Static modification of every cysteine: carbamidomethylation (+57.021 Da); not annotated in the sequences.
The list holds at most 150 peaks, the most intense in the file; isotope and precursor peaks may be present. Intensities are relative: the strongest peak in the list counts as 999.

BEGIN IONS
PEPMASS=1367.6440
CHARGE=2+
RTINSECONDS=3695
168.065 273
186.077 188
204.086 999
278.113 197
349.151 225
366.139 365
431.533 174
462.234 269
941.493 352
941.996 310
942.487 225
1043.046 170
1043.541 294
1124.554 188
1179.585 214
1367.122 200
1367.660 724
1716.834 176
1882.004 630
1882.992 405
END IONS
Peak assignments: ox HexNAc-2H2O at 168.065 | ox HexNAc-H2O at 186.077 | ox HexNAc at 204.086 | b2 at 278.113 | b3 at 349.151 | ox HexHexNAc at 366.139 | b4 at 462.234 | Y1^2 at 941.493 | Y1^2 M+1 at 941.996 | Y2^2 at 1043.046 | Y2^2 M+1 at 1043.541 | Y1 at 1882.004 | Y1 M+1 at 1882.992
Ranking:
1) NYAIIKPIGFN[Glycan:HexNAc2Hex4]ETAK picked at isotope +1 | 90%
Modifications: an N-glycan of composition HexNAc2Hex4 on N11; Calculated mass: 2732.2790 Da; Bond coverage: 3 of 14; Protein match: Integrin beta-8 (ITGB8, P26012); Organism: Homo sapiens

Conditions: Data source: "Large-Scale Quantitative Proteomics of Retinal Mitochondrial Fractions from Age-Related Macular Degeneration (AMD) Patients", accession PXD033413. The sample was taken from Homo sapiens. Recorded for this sample: material: retinal pigment epithelium, organelle-enriched fraction; clinical group: no AMD (Minnesota Grading System stage 1). Digestion enzyme: trypsin. For these measurements the instrument was Orbitrap Fusion Lumos.